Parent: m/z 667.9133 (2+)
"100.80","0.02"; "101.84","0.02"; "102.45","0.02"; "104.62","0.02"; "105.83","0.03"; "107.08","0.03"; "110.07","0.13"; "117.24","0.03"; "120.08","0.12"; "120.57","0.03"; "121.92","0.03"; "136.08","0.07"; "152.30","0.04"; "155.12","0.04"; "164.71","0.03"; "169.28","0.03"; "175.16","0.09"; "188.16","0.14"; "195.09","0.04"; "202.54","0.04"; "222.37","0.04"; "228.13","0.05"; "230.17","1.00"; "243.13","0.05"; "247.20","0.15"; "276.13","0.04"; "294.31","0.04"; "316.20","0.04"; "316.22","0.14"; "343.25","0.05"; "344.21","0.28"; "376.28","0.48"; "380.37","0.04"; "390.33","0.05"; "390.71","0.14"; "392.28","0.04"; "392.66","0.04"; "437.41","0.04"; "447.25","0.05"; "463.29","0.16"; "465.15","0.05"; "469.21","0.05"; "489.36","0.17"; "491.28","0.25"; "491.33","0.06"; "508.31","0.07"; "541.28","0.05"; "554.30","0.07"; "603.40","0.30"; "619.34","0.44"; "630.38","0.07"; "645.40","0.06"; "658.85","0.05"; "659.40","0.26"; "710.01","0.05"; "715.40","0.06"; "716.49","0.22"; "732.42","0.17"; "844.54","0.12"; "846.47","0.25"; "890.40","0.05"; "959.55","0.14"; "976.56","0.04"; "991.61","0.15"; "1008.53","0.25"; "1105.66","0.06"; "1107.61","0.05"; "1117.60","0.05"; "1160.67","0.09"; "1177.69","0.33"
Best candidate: [+229.1629]-NFQLNLK[+229.1629] - 0.99
Modifications: a TMT 6/10/11-plex tag on the N-terminus and a TMT 6/10/11-plex tag on K7
Chemical formula: C56[13C]8H105N13[15N]2O15
Monoisotopic mass: 1333.8124 Da
Mass error: -0.2 ppm
Backbone bonds with an ion: 6 of 6
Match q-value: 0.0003
Organism: Mus musculus
Neutral mass: 1333.812 Da
Order not fixed by the main ion series: none
Interpreted peaks: 120.08 is immonium F | 228.13 is LN internal | 230.17 is tag ion | 276.13 is FQ internal | 316.22 is a(1) | 344.21 is b(1) | 376.28 is y(1) | 463.29 is a(2) | 489.36 is y(2) | 491.28 is b(2) | 603.40 is y(3) | 619.34 is b(3) | 659.40 is precursor-NH3++ | 715.40 is b(4)-NH3 | 716.49 is y(4) | 732.42 is b(4) | 844.54 is y(5) | 846.47 is b(5) | 959.55 is b(6) | 991.61 is y(6)

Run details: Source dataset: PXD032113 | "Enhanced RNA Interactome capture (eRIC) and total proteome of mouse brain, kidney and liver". Sample origin: Mus musculus. The sample: strain: C57BL/6J; genotype: wild type. Protease for the digest: trypsin. Measured on Orbitrap Fusion Lumos.